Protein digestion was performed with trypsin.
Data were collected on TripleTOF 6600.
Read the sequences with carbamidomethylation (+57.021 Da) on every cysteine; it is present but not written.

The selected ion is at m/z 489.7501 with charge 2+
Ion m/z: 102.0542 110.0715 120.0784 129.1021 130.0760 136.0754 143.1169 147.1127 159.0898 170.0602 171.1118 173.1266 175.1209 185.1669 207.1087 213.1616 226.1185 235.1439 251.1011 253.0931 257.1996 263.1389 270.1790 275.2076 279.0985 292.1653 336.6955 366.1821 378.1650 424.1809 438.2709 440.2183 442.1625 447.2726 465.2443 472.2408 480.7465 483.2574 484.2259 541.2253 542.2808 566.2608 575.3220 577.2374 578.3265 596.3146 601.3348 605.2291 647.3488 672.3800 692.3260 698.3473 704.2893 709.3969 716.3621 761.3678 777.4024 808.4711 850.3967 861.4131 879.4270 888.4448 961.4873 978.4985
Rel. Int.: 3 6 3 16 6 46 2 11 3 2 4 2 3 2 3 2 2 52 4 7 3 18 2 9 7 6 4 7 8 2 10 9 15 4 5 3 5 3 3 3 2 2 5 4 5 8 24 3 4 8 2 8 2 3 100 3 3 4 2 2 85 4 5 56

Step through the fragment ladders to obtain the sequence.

Since the precursor at m/z 489.7501 has charge 2+, its neutral mass is 977.486 Da.

The y ions, taken from the C-terminus, build up from water plus a proton (19.018):
y1 147.1127: +128.0949 = K
y2 275.2076: +128.0949 = K
y3 438.2709: +163.0633 = Y
y4 601.3348: +163.0639 = Y
y5 716.3621: +115.0273 = D
y6 879.4270: +163.0649 = Y
Going from the last y ion to the whole peptide (MH+): 99.07 = V

Here is the b series, read from the N-terminus and starting from a proton (1.007):
b2 263.1389: +262.1316 = a gap that could be V + Y
b3 378.1650: +115.0261 = D
b4 541.2253: +163.0603 = Y
b5 704.2893: +163.0640 = Y
From the last b ion to the whole peptide (MH+ - H2O): 256.19 = maybe K + K

The spectrum is assigned to VYDYYKK, calculated mass 977.486 Da.

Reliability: 99%
Annotated peaks:
147.11,y1
275.21,y2
438.27,y3
601.33,y4
716.36,y5
879.43,y6
440.22,y6²⁺
263.14,b2
378.17,b3
541.23,b4
704.29,b5
129.10,y1-H2O
257.20,y2-H2O
698.35,y5-H2O
861.41,y6-H2O
235.14,a2
480.75,prec-H2O²⁺
978.50,prec
251.10,YD-CO internal
279.10,YD internal
292.17,YK internal
442.16,YDY internal
136.08,Y immonium